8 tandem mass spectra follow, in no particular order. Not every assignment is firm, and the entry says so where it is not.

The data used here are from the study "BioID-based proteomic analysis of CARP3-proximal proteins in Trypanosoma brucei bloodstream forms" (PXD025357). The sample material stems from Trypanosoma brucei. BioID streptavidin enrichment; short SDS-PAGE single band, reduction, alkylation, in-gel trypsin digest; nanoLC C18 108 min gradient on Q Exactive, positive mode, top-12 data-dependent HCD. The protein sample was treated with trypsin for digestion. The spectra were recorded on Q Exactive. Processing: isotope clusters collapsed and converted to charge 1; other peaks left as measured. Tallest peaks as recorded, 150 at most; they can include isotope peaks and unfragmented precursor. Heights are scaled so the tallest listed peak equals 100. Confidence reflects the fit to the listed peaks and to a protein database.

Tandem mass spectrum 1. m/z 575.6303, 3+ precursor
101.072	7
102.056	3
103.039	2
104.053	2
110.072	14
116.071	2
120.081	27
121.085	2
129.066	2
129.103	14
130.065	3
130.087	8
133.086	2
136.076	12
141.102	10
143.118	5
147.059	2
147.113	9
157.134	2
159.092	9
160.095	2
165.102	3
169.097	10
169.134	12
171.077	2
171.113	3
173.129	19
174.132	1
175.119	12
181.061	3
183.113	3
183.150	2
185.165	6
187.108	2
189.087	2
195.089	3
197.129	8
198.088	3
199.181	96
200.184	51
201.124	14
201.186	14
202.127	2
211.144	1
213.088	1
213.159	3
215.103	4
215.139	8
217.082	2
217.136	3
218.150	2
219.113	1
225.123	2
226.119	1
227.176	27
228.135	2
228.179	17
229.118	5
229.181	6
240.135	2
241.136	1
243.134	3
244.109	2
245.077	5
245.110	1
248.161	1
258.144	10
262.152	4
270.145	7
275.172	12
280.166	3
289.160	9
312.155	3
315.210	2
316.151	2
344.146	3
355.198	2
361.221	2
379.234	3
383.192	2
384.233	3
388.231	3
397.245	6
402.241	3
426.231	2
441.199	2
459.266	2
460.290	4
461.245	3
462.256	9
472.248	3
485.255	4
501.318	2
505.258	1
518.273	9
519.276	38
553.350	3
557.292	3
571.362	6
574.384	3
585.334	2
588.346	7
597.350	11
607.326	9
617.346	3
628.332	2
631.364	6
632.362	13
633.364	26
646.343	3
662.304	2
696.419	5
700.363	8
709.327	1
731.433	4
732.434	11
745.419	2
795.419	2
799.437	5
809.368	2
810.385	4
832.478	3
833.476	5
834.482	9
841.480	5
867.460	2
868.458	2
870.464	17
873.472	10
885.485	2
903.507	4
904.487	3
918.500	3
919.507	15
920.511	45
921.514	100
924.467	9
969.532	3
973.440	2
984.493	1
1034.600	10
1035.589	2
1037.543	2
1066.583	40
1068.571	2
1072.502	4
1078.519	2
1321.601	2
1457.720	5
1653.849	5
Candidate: APVDEFPVC[Propionamide]VHVVSR - 0.75
Labelled peaks: imm. E = 102.056 | imm. H = 110.072 | imm. F = 120.081 | imm. F iso1 = 121.085 | a2 = 141.102 | b2 = 169.097 | y1 = 175.119 | y2 = 262.152 | a4 = 355.198 | y3 = 361.221 | b4 = 383.192 | y4 = 460.290 | y5 = 597.350 | y10(2+) = 607.326 | y6 = 696.419 | y7 = 870.464 | y8 = 969.532 | y9 = 1066.583 | y12 = 1457.720 | y14 = 1653.849

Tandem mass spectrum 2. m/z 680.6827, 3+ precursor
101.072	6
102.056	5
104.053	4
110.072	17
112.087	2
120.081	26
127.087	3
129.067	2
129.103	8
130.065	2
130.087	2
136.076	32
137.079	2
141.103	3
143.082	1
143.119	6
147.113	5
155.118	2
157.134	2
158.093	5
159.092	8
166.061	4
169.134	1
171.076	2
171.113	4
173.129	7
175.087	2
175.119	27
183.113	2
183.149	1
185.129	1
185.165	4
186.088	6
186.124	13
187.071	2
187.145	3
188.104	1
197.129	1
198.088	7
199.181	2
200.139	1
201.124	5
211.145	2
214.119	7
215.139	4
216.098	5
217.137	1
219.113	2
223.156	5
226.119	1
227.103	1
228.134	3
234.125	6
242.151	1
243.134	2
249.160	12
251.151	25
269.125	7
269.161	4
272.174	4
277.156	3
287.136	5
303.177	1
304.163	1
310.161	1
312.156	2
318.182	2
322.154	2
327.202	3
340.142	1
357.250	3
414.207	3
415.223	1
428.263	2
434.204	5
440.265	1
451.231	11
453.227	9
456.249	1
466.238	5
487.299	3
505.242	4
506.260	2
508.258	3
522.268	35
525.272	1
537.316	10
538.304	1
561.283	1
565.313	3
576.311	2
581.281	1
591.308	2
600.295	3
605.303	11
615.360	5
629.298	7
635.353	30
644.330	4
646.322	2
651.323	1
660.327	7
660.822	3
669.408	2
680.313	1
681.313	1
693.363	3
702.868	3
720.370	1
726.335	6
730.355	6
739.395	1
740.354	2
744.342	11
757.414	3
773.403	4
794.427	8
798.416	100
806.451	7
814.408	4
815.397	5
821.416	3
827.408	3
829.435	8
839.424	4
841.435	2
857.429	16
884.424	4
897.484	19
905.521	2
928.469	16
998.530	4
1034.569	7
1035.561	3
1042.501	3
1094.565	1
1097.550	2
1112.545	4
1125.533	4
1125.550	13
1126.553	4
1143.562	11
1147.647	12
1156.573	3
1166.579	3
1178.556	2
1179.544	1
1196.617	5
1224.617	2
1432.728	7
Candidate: LHW[Oxidation]FSGIANTVYIAFER - 0.75
Labelled peaks: imm. E = 102.056 | imm. H = 110.072 | imm. R-NH3 = 112.087 | imm. F = 120.081 | imm. Y = 136.076 | imm. Y iso1 = 137.079 | int GI-CO = 143.119 | int IA-CO = 157.134 | y1-NH3 = 158.093 | imm. W = 159.092 | int GI = 171.113 | int TV-CO = 173.129 | y1 = 175.119 | int TV-H2O = 183.113 | int IA = 185.129 | int AN = 186.088 | int NT-CO = 188.104 | int NT-H2O = 198.088 | int TV = 201.124 | int NT = 216.098 | int AF = 219.113 | a2 = 223.156 | y3(2+) = 226.119 | int GIA = 242.151 | int YI-CO = 249.160 | b2 = 251.151 | int YI = 277.156 | y2-NH3 = 287.136 | y2 = 304.163 | y5(2+) = 318.182 | int HW[Oxidation] = 340.142 | y3-NH3 = 434.204 | y3 = 451.231 | b3 = 453.227 | y4-NH3 = 505.242 | y4 = 522.268 | b4 = 600.295 | y5 = 635.353 | b6-H2O = 726.335 | b6 = 744.342 | y6 = 798.416 | a7 = 829.435 | b7-H2O = 839.424 | b7 = 857.429 | y7 = 897.484 | b8 = 928.469 | y8 = 998.530 | y9-H2O = 1094.565 | b10-H2O = 1125.550 | b10-H2O iso1 = 1126.553 | b10 = 1143.562 | y10-NH3 = 1166.579 | b11-H2O = 1224.617

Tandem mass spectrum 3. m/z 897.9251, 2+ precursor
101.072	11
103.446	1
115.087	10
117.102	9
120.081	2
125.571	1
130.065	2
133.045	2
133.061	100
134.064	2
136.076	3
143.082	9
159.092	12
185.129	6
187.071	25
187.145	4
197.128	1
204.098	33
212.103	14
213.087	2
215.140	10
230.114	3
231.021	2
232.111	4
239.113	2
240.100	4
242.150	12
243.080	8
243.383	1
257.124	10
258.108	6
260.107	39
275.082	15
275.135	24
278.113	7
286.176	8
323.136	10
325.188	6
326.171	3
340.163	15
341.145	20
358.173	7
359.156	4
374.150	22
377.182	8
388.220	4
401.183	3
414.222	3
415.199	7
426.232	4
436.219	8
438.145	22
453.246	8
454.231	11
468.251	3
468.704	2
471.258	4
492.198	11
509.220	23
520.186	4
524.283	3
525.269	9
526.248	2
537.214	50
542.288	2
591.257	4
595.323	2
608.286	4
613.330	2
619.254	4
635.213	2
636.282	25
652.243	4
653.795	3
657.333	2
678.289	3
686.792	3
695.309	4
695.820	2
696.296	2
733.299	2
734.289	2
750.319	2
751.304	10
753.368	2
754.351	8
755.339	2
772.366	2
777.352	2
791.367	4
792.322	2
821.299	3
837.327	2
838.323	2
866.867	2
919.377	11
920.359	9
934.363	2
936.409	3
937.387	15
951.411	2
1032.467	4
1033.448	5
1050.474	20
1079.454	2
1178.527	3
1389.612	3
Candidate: VC[Carbamidomethyl]NYVN[Deamidated]WIQQTIAAN - 0.98
PTMs: carbamidomethylation on C2 and deamidation on N6; Formula: C79H119N21O25S; Order taken from the database: V1-C2, Q10-T11
Labelled peaks: imm. Q = 101.072 | int AA-CO = 115.087 | imm. C(cam) = 133.045 | y1 = 133.061 | y1 iso1 = 134.064 | imm. Y = 136.076 | int AA = 143.082 | imm. W = 159.092 | int IA = 185.129 | y2-NH3 = 187.071 | int TI-CO = 187.145 | int TI-H2O = 197.128 | y2 = 204.098 | int QT-H2O = 212.103 | int TI = 215.140 | int QT = 230.114 | a2 = 232.111 | int IQ = 242.150 | y3-H2O = 257.124 | y3-NH3 = 258.108 | b2 = 260.107 | int C[Carbamidomethyl]N = 275.082 | y3 = 275.135 | int NY = 278.113 | int TIA = 286.176 | int QQT-H2O = 340.163 | int QQT = 358.173 | b3 = 374.150 | int NYV = 377.182 | y4 = 388.220 | int VN[Deamidated]W = 401.183 | int N[Deamidated]WI = 415.199 | int C[Carbamidomethyl]NY = 438.145 | y5-H2O = 471.258 | a4 = 509.220 | b4-NH3 = 520.186 | b4 = 537.214 | a5 = 608.286 | b5-NH3 = 619.254 | b5 = 636.282 | b6-H2O = 733.299 | b6-NH3 = 734.289 | b6 = 751.304 | b7-H2O = 919.377 | b7-NH3 = 920.359 | b7 = 937.387 | b8-H2O = 1032.467 | b8-NH3 = 1033.448 | b8 = 1050.474 | b9 = 1178.527

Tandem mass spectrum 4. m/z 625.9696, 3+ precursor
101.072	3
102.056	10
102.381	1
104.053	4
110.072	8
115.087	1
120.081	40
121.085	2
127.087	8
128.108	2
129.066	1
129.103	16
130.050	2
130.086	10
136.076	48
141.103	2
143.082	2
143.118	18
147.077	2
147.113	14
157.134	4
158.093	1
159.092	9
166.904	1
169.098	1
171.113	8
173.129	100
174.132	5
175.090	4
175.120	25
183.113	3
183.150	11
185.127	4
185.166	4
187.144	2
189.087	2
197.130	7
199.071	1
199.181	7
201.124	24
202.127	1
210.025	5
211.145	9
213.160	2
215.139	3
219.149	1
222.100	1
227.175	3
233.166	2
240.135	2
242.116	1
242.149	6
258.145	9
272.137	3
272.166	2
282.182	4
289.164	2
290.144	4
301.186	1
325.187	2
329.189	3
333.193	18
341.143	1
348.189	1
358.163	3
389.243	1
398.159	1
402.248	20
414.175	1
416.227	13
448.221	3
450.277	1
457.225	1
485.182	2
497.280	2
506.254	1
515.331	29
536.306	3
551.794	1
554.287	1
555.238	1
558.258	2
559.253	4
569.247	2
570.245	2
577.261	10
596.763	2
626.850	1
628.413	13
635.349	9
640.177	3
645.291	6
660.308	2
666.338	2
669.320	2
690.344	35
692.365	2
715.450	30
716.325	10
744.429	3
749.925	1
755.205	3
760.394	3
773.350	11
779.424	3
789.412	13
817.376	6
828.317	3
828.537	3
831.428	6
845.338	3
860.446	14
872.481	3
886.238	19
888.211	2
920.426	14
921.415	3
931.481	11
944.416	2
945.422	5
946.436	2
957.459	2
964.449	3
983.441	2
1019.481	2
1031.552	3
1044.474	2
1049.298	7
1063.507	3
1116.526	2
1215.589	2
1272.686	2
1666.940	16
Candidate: AMGLNNDEVAAVLEDWK picked at isotope +1 - 0.99
PTMs: none; Formula: C81H127N21O28S; Order taken from the database: A1-E8
Labelled peaks: imm. E = 102.056 | imm. M = 104.053 | y1-H2O = 129.103 | y1-NH3 = 130.086 | y1 = 147.113 | imm. W = 159.092 | a2 = 175.090 | y2 = 333.193 | y3 = 448.221 | y4-H2O = 559.253 | y4 = 577.261 | y5 = 690.344 | y6 = 789.412 | b8-NH3 = 828.317 | b8 = 845.338 | y7 = 860.446 | y8 = 931.481 | b9 = 944.416 | b9 iso1 = 945.422

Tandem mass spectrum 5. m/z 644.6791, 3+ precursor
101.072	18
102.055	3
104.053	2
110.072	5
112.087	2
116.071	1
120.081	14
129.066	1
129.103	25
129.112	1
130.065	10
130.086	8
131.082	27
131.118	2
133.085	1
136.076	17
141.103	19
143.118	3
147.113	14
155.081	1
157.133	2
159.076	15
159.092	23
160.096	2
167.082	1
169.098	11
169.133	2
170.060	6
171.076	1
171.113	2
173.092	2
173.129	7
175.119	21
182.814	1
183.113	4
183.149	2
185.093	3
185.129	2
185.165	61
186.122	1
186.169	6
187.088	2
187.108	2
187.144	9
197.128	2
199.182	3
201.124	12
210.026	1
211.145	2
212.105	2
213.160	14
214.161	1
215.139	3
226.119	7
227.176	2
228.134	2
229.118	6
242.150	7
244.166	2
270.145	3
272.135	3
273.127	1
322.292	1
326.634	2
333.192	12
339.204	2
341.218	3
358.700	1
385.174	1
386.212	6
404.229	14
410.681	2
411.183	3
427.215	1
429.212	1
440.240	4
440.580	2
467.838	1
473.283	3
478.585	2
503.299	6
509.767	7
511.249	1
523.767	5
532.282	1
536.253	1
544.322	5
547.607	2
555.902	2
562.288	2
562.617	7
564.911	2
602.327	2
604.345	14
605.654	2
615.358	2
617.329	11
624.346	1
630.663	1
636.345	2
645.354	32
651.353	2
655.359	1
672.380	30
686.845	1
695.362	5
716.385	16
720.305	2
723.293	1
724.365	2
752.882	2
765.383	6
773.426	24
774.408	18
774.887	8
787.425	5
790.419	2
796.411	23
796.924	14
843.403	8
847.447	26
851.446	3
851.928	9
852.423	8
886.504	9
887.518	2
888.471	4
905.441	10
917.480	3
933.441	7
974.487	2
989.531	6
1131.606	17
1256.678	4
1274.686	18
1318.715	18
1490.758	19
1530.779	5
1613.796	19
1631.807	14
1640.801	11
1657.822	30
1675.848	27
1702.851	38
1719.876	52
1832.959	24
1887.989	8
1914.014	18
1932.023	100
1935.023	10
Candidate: VIQTGDAPLILTGAAALNR with a calcium ion in place of two protons (+37.947 Da); the site is not settled - 0.90
Labelled peaks: imm. Q = 101.072 | imm. R-NH3 = 112.087 | y1 = 175.119 | a2 = 185.165 | a2 iso1 = 186.169 | b2 = 213.160 | b2 iso1 = 214.161 | y2-NH3 = 272.135 | b3 = 341.218 | y4 = 473.283 | y5 = 544.322 | y6 = 615.358 | y7-NH3 = 655.359 | y7 = 672.380 | y8 = 773.426 | y16(2+) = 796.411 | y17-NH3(2+) = 851.928 | y17-NH3(2+) iso1 = 852.423 | y9 = 886.504 | a9 = 905.441 | b9 = 933.441 | y15 = 1490.758 | b16 = 1530.779 | y17-NH3 = 1702.851 | y17 = 1719.876 | y18 = 1832.959 | parent = 1932.023

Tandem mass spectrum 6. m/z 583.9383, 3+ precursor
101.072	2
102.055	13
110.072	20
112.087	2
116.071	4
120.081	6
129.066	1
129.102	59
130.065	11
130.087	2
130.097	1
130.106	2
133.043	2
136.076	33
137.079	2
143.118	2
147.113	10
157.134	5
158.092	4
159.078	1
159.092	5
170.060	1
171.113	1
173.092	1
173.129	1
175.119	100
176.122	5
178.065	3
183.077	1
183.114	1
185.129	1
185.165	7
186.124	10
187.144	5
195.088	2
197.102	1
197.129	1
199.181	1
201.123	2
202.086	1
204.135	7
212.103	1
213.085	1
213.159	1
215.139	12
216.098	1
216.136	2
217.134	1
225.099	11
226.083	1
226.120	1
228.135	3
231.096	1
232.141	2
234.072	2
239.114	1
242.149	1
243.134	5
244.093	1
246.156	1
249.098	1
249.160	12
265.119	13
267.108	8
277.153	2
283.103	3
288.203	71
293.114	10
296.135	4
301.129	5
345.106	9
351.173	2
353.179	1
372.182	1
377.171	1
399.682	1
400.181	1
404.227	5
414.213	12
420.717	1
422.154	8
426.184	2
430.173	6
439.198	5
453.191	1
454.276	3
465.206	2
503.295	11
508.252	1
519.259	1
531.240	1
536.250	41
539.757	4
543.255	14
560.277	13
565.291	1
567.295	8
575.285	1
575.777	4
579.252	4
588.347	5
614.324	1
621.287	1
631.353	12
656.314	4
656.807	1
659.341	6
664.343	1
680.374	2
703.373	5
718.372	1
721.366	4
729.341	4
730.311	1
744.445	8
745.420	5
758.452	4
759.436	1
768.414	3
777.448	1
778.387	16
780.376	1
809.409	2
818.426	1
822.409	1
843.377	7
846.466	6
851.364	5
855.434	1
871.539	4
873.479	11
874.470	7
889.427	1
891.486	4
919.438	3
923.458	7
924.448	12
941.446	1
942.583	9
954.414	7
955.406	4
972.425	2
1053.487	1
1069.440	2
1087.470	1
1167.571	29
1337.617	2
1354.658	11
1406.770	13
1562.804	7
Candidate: IYHEWNEGGKPC[Trioxidation]LR - 0.90
PTMs: trioxidation on C12; Formula: C76H112N22O24S; Order taken from the database: I1-Y2
Labelled peaks: imm. E = 102.055 | imm. H = 110.072 | imm. R-NH3 = 112.087 | imm. Y = 136.076 | imm. Y iso1 = 137.079 | y1-NH3 = 158.092 | imm. W = 159.092 | y1 = 175.119 | y1 iso1 = 176.122 | int GK = 186.124 | int NE-CO = 216.098 | int NE-H2O = 226.083 | int HE-CO = 239.114 | int NE = 244.093 | int HE-H2O = 249.098 | a2 = 249.160 | int HE = 267.108 | b2 = 277.153 | y2 = 288.203 | int YH = 301.129 | b3 = 414.213 | int YHE = 430.173 | y3 = 439.198 | int HEW = 453.191 | y4 = 536.250 | b4 = 543.255 | b11(2+) = 656.314 | y5 = 664.343 | y6 = 721.366 | b5 = 729.341 | y7 = 778.387 | b6 = 843.377 | y8-H2O = 889.427 | b7-H2O = 954.414 | b7-NH3 = 955.406 | b7 = 972.425 | b9-NH3 = 1069.440

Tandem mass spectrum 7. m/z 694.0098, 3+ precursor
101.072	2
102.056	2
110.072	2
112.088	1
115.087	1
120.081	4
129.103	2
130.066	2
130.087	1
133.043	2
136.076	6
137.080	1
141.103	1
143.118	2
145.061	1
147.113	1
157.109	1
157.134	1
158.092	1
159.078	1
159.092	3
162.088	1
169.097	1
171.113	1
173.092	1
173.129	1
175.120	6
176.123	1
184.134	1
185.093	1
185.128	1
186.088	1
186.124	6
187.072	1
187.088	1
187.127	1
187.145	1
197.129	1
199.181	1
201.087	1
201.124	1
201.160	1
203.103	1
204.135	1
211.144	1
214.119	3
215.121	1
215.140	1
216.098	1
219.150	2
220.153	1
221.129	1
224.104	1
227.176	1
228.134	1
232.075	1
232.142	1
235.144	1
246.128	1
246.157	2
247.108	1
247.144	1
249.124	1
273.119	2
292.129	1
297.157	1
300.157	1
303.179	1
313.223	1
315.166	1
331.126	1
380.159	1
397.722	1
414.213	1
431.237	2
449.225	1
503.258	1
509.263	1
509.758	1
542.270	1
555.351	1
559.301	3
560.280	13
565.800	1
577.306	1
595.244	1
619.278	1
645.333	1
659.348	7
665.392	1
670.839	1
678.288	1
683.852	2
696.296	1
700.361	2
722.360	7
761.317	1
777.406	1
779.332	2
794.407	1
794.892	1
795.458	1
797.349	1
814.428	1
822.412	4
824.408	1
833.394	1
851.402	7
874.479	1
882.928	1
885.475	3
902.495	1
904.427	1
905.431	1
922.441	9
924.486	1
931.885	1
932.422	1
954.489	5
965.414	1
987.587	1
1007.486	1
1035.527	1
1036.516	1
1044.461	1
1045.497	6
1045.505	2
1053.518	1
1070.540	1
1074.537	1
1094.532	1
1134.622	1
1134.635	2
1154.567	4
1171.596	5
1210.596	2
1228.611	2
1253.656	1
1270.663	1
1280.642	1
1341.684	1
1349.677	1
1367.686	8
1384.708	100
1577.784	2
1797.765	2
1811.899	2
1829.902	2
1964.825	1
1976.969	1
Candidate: IGELKSGD[Methyl]AC[Carbamidomethyl]IAEYQQAGR - 0.35 or IGE[Methyl]LKSGDAC[Carbamidomethyl]IAEYQQAGR - 0.30 or IGELK[Methyl]SGDAC[Carbamidomethyl]IAEYQQAGR - 0.25
Labelled peaks for the leading candidate: imm. Q = 101.072 | imm. E = 102.056 | imm. R-NH3 = 112.088 | imm. C(cam) = 133.043 | imm. Y = 136.076 | imm. Y iso1 = 137.080 | a2 = 143.118 | y1-H2O = 157.109 | y1-NH3 = 158.092 | b2 = 171.113 | y1 = 175.120 | y1 iso1 = 176.123 | y2 = 232.142 | b3 = 300.157 | y3 = 303.179 | y4-NH3 = 414.213 | y4 = 431.237 | y9-H2O(2+) = 509.263 | y9-NH3(2+) = 509.758 | y5-NH3 = 542.270 | y5 = 559.301 | y6 = 722.360 | b8 = 814.428 | y7-H2O = 833.394 | y7 = 851.402 | b9 = 885.475 | y8-H2O = 904.427 | y8 = 922.441 | y9 = 1035.527 | b10 = 1045.497

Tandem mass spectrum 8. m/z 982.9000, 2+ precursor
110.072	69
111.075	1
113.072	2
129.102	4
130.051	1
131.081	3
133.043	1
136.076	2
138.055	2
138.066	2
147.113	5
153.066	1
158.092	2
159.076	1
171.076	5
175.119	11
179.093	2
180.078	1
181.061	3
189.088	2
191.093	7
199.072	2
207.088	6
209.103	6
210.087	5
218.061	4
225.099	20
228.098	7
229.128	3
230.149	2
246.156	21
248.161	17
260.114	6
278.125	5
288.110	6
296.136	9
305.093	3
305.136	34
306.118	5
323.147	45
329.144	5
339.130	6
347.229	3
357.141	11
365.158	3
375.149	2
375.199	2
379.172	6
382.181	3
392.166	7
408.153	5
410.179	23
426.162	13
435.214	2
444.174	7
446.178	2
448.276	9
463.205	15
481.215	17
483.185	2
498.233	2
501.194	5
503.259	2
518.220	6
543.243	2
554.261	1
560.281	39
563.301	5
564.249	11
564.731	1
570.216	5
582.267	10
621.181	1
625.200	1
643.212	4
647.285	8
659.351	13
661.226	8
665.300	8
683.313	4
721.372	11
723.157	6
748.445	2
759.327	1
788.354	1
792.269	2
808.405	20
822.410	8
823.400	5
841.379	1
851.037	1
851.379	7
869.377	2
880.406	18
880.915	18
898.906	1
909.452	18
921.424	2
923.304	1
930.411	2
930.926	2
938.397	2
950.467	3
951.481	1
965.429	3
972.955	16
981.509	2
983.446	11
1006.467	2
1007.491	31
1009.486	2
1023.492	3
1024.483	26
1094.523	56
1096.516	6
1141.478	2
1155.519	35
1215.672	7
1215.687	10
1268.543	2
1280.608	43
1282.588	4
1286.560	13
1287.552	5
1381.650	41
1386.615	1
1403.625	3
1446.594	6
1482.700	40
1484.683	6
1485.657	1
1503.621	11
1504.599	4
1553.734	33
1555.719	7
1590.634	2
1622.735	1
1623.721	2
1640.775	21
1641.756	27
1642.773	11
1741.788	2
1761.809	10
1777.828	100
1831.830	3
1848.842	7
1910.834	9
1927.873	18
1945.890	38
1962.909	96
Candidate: ESGTSGC[Carbamidomethyl]MMDTSGTN[Deamidated]TVTK - 0.99
PTMs: carbamidomethylation on C7 and deamidation on N15; Formula: C74H125N21O35S3; Order taken from the database: E1-T4, G13-T14
Labelled peaks: y1-H2O = 129.102 | imm. C(cam) = 133.043 | y1 = 147.113 | a2 = 189.088 | b2-H2O = 199.072 | y2-H2O = 230.149 | y2 = 248.161 | y3 = 347.229 | b4-H2O = 357.141 | b4 = 375.149 | b5-H2O = 444.174 | y4 = 448.276 | b6-H2O = 501.194 | y5 = 563.301 | b7-H2O = 661.226 | y7 = 721.372 | b8-H2O = 792.269 | y8 = 808.405 | y9 = 909.452 | b9-H2O = 923.304 | y10-H2O = 1006.467 | y10 = 1024.483 | y11 = 1155.519 | y12-H2O = 1268.543 | y12 = 1286.560 | y13 = 1446.594 | y14 = 1503.621 | y15 = 1590.634